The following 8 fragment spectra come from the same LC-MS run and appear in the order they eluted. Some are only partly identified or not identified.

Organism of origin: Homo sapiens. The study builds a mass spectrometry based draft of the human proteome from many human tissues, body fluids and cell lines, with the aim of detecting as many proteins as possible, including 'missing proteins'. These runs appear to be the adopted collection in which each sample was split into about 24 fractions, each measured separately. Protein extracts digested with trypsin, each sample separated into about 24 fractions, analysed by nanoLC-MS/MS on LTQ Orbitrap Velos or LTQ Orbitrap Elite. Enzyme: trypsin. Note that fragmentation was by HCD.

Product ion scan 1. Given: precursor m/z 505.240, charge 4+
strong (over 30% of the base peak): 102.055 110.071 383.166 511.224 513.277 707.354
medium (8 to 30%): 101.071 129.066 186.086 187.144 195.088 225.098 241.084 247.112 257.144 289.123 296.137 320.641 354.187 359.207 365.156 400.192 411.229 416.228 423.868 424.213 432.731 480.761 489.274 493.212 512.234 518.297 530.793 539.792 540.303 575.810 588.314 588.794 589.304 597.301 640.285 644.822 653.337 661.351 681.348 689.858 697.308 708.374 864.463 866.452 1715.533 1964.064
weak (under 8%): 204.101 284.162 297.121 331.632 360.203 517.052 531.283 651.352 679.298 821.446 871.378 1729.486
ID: HSASQEGQDTIR(+0.98)GHPGPSR (98%)
Formula: C81H128N30O31
Matched intensity: 69%
Backbone bonds with an ion: 13 of 18
Taxon: Homo sapiens
Fragment annotation: immonium Q at 101.071; immonium E at 102.055; immonium H at 110.071; int. GQ at 186.086; int. GH at 195.088; b2 at 225.098; b5-H2O^2 at 247.112; y5^2 at 257.144; b3 at 296.137; b6^2 at 320.641; y7^2 at 354.187; y3 at 359.207; y10^3 at 360.203; b4-H2O at 365.156; b4 at 383.166; y4 at 416.228; y8-NH3^2 at 424.213; y8^2 at 432.731; y9-NH3^2 at 480.761; y9^2 at 489.274; b5-H2O at 493.212; b5 at 511.224; y5 at 513.277; y10-H2O^2 at 530.793; y10-NH3^2 at 531.283; y10^2 at 539.792; y11-H2O^2 at 588.314; y11-NH3^2 at 588.794; y11^2 at 597.301; y13-NH3^2 at 681.348; y13^2 at 689.858; y7 at 707.354; y8 at 864.463

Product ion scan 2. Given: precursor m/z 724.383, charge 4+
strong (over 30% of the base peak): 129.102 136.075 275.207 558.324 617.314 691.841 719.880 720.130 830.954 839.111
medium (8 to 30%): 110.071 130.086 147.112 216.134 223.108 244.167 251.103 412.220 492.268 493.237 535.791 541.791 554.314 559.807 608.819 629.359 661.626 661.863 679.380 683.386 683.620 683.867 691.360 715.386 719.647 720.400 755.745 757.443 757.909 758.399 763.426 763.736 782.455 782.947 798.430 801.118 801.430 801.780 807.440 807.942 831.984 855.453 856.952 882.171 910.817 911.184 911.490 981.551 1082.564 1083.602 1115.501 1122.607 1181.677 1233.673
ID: YSKNILDRQDPPSVVVTSHQAPGEKK as its M+1 isotope (90%)
Formula: C126H205N37O41
Matched intensity: 57%
Backbone bonds with an ion: 12 of 25
Taxon: Homo sapiens
Fragment annotation: immonium H at 110.071; y1-H2O at 129.102; y1-NH3 at 130.086; immonium Y at 136.075; y1 at 147.112; int. SK at 216.134; a2 at 223.108; b2 at 251.103; y2 at 275.207; int. PGEK at 412.220; b4 at 493.237; y10^2 at 541.791; y16^3 at 554.314; y5 at 558.324; b9^2 at 559.807; b10^2 at 617.314; y6 at 629.359; precursor-NH3^4 at 719.880; precursor-NH3^4 M+1 at 720.130; y16^2 at 830.954; y23^3 at 839.111; b15^2 at 856.952; y25^3 at 910.817; y10 at 1082.564

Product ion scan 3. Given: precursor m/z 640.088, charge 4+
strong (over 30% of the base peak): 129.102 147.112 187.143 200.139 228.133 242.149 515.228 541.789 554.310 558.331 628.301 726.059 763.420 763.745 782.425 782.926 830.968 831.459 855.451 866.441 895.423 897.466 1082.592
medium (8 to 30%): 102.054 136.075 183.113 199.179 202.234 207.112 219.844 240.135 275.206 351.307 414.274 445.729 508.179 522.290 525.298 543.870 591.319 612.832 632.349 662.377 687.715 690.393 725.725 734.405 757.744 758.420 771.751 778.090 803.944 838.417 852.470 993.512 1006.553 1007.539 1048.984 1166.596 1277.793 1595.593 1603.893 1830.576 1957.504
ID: (+42.01)-NILDRQDPPSVVVTSHQAPGEKK (90%)
Formula: C110H181N33O37
Matched intensity: 27%
Backbone bonds with an ion: 10 of 22
Taxon: Homo sapiens
Fragment annotation: y1 at 147.112; a2 at 242.149; y2 at 275.206; y10^2 at 541.789; y16^3 at 554.310; y5 at 558.331; y11^2 at 591.319; y12-NH3^2 at 632.349; y13^2 at 690.393; y20^3 at 725.725; y20^3 M+1 at 726.059; y21^3 at 763.420; b6 at 782.425; y16^2 at 830.968; b7 at 897.466

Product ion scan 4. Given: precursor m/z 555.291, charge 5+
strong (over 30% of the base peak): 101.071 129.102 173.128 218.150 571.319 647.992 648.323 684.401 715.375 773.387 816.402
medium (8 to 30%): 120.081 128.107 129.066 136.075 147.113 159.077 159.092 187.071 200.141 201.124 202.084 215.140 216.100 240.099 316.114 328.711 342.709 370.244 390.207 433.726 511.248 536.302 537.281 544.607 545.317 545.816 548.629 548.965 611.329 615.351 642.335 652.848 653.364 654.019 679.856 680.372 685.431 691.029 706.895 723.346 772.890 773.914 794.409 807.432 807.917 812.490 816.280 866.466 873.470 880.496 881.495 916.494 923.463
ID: KQISNLQQSISDAEQRGENALKDAK as its M+1 isotope (90%)
Formula: C114H195N37O43
Matched intensity: 44%
Backbone bonds with an ion: 9 of 24
Taxon: Homo sapiens
Fragment annotation: immonium Q at 101.071; b2-H2O^2 at 120.081; y1-H2O at 129.102; y1 at 147.113; y2-H2O at 200.141; y2-NH3 at 201.124; y2 at 218.150; int. DAE at 316.114; b6^2 at 342.709; b3 at 370.244; y15^3 at 544.607; b5 at 571.319; y12^2 at 679.856; b6 at 684.401; y13^2 at 715.375; y14^2 at 772.890; y14^2 M+1 at 773.387; y15^2 at 816.402

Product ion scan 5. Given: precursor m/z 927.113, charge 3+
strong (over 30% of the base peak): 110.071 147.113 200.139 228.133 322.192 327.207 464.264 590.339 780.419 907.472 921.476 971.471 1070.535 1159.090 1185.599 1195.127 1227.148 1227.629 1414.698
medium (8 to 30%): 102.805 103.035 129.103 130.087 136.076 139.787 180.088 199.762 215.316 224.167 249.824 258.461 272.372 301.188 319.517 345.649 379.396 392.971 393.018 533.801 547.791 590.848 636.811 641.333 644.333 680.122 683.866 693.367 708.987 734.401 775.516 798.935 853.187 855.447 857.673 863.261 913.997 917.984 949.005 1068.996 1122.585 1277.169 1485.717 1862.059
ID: NLVHSGATKGEISATQDVM(+15.99)MEEIFR (55%); alternatively NLVHSGATKGEISATQDVMM(+15.99)EEIFR (35%)
The doubt is over which residue is modified.
Taxon: Homo sapiens
Fragment annotation (top candidate): immonium H at 110.071; a2 at 200.139; b2 at 228.133; y2 at 322.192; b3 at 327.207; b4 at 464.264; b11^2 at 547.791; y5 at 693.367; b8 at 780.419; b17^2 at 855.447

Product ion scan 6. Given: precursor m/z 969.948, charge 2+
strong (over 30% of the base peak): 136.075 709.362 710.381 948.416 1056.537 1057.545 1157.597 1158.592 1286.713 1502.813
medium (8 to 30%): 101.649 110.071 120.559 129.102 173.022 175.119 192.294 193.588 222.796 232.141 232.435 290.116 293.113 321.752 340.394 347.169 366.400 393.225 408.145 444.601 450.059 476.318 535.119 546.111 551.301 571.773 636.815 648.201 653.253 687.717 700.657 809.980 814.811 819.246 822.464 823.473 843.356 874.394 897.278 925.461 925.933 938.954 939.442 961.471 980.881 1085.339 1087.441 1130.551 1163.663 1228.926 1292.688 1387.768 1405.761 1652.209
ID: GSYEDTQTSFLGTASAFR as its M+1 isotope (90%)
Formula: C84H124N22O31
Matched intensity: 32%
Backbone bonds with an ion: 6 of 17
Taxon: Homo sapiens
Fragment annotation: immonium Y at 136.075; y1 at 175.119; b3-H2O at 290.116; y3 at 393.225; y5 at 551.301; y7 at 709.362; y10 at 1056.537; y10 M+1 at 1057.545; y11 at 1157.597; y11 M+1 at 1158.592

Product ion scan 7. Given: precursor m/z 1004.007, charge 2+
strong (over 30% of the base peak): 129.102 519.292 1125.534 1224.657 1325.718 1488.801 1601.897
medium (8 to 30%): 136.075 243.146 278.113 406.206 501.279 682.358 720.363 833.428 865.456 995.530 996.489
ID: YNKLYTVEYLSNMVGGR (90%)
Formula: C90H139N23O27S
Matched intensity: 48%
Backbone bonds with an ion: 7 of 16
Taxon: Homo sapiens
Fragment annotation: immonium Y at 136.075; int. NK at 243.146; b2 at 278.113; b3 at 406.206; b4-H2O at 501.279; b4 at 519.292; b5 at 682.358; y8 at 833.428; y15^2 at 865.456; y9 at 996.489; y10 at 1125.534

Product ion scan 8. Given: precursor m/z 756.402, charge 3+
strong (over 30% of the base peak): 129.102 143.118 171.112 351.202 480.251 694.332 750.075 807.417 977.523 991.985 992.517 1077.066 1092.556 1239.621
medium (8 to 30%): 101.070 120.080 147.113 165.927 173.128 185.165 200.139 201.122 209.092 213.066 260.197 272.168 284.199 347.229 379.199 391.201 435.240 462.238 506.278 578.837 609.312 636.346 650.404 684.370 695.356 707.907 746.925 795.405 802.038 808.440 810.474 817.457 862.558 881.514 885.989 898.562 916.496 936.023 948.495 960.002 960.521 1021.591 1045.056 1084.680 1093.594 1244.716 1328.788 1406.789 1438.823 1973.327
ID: Q(+0.98)PGITFIAAKFDGILGMAYPR (65%); alternatively QPGITFIAAKFDGILGMAYPR as its M+1 isotope (20%)
Either deamidation, or the instrument picked a heavier isotope.
Taxon: Homo sapiens
Fragment annotation (top candidate): immonium F at 120.080; b2-H2O at 209.092; y2 at 272.168; int. GIL at 284.199; b4-H2O at 379.199; int. KFD at 391.201; y3 at 435.240; int. AKFD at 462.238; b5-H2O at 480.251; y4 at 506.278; y12^2 at 684.370; y6 at 694.332; y7 at 807.417; y9 at 977.523; y10 at 1092.556; y11 at 1239.621